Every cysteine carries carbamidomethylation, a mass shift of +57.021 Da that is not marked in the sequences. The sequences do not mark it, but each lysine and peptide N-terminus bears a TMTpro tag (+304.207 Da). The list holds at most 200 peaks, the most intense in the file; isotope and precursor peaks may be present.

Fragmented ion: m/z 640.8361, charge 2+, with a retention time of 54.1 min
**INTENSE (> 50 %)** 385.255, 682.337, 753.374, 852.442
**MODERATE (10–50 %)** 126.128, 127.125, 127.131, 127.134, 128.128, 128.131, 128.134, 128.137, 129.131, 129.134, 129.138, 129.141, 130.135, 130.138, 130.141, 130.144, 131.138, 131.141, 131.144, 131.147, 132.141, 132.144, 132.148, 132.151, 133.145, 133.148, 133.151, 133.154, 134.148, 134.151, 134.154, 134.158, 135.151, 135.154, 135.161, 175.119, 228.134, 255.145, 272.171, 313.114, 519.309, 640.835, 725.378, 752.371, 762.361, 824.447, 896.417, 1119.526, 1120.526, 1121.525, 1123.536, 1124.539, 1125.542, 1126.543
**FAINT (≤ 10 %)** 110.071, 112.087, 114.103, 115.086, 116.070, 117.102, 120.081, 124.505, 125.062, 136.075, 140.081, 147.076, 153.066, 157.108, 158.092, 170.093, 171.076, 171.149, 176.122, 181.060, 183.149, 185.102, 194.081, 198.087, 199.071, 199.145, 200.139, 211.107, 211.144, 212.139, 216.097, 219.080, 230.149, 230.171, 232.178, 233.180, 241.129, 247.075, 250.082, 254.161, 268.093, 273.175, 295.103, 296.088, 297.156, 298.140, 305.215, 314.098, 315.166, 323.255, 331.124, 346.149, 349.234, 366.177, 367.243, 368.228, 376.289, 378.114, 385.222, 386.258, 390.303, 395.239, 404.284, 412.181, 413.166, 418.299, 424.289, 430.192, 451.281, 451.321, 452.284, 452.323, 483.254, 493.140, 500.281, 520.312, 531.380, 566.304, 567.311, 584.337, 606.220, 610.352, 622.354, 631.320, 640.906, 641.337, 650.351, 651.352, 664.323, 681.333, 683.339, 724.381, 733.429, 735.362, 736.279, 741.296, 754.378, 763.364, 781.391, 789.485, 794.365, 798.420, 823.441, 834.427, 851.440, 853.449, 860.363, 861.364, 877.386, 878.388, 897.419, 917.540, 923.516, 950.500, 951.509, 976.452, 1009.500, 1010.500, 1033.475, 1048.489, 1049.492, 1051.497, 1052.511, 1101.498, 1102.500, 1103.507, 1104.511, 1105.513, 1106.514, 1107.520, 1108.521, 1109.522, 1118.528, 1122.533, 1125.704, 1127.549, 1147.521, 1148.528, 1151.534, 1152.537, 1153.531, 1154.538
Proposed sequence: VDMMDLPR
Confidence: very high
Mods: only the fixed ones | Elemental formula: C48[13C]7H94N12[15N]2O16S2 | Calculated monoisotopic mass: 1279.6589 Da | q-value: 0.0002 | Species: Homo sapiens | Residues the ladder does not order: none
Matched peaks:
ion	m/z
y3	385.255
y6	762.361
b5	896.417
prec^2+	640.835
reporter	130.141
reporter	130.144
reporter	131.141
y1	175.119
reporter	128.134
reporter	129.141
reporter	127.131
reporter	131.147
y2-NH3	255.145
reporter	130.135
reporter	133.145
reporter	129.131
reporter	127.125
reporter	128.137
reporter	129.138
reporter	130.138
reporter	132.148
reporter	126.128
reporter	128.131
reporter	132.144
reporter	128.128
reporter	129.134
reporter	134.148
y2	272.171
reporter	132.141
reporter	127.134
reporter	133.148
reporter	135.161
reporter	135.154
reporter	134.151
reporter	133.151
reporter	131.144
reporter	135.151
reporter	132.151
reporter	134.154
reporter	133.154
reporter	134.158
reporter	131.138
b2	519.309
b3	650.351
intact tag	305.215
y6 isotope	763.364
prec^2+ isotope	641.337
b1	404.284
b5 isotope	897.419
y3 isotope	386.258
y7	877.386
y3-NH3	368.228
y1-NH3	158.092
imm R-NH3	112.087
b6	1009.500
int. DMM	378.114
int. DMMD	493.140
a1	376.289
b4	781.391
y7-H2O^2+	430.192
y4-NH3	483.254
y4	500.281
y5	631.320
y7 isotope	878.388
b3 isotope	651.352
y3-H2O	367.243
y7-NH3	860.363
b6 isotope	1010.500
y1-H2O	157.108
y2-H2O	254.161
y1 isotope	176.122
b2 isotope	520.312
y2 isotope	273.175
a3	622.354
y7-NH3 isotope	861.364

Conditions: This one is from Homo sapiens. Recorded for this sample: material: cells. Peptides were generated by digestion with trypsin. Ions fragmented via HCD.